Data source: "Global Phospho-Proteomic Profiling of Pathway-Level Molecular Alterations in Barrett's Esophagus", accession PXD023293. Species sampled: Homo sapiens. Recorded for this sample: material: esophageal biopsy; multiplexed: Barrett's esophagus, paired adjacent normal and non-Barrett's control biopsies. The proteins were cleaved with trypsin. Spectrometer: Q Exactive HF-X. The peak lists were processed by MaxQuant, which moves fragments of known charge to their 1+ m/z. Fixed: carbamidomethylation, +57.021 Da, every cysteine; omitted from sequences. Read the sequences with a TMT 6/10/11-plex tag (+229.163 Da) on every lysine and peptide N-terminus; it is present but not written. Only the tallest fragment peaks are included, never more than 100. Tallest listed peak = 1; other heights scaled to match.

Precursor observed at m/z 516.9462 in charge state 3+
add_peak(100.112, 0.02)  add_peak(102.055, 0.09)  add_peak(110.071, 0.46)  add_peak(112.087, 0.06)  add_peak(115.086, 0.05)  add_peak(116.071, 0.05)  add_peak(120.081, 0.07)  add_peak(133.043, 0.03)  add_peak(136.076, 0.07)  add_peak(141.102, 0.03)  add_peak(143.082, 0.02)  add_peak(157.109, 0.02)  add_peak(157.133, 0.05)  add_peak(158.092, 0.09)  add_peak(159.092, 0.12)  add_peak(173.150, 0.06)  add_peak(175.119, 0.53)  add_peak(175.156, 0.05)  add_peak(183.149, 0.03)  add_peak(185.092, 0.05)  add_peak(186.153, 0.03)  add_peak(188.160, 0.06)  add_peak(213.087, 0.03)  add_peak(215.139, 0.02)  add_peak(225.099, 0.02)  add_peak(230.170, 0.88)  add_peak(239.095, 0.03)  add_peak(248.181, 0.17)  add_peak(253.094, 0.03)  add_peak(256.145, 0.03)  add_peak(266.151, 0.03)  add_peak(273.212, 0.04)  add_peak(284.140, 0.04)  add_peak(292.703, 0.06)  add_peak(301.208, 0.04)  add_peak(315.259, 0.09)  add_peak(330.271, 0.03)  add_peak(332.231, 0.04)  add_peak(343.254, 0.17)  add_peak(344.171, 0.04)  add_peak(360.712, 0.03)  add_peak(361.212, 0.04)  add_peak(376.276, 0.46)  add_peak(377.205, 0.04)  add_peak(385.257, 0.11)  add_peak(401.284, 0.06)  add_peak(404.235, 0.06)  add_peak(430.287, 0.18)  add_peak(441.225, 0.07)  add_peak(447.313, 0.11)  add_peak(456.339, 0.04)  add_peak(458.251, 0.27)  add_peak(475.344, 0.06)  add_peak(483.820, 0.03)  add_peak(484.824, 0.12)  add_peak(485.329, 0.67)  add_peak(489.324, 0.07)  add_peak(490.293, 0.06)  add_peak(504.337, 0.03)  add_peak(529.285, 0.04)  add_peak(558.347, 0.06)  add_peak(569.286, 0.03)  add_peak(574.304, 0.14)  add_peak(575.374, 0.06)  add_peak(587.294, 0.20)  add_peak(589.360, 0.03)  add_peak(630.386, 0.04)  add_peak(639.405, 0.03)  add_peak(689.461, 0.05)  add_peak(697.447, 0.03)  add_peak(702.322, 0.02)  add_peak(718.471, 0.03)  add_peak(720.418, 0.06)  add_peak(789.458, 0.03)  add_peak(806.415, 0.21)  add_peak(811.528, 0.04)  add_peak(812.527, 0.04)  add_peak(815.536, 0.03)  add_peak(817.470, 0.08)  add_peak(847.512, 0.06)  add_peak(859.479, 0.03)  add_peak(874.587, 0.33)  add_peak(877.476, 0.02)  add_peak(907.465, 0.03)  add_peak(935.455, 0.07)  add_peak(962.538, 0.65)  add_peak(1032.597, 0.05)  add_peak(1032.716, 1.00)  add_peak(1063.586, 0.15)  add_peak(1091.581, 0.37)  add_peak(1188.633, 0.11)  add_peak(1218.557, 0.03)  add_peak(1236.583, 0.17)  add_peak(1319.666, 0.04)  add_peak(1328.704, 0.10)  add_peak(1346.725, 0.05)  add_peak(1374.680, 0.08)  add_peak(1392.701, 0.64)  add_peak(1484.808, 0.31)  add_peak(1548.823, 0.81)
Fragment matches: 175.119 (y1) | 458.251 (y3) | 587.294 (y4) | 702.322 (y5) | 361.212 (b1) | 718.471 (b2) | 847.512 (b3) | 962.538 (b4) | 1091.581 (b5) | 1188.633 (b6) | 157.109 (y1-H2O) | 158.092 (y1-NH3) | 344.171 (y2-NH3) | 441.225 (y3-NH3) | 569.286 (y4-H2O) | 1063.586 (a5) | 1548.823 (prec) | 102.055 (E immonium) | 112.087 (R-NH3 immonium) | 159.092 (W immonium) | 230.170 (whole tag)
Assignment: MKEDEPWR
ID confidence: 99%
Molecular formula: C63[13C]8H111N15[15N]2O19S
Taxon: Homo sapiens
Measured neutral mass: 1547.817 Da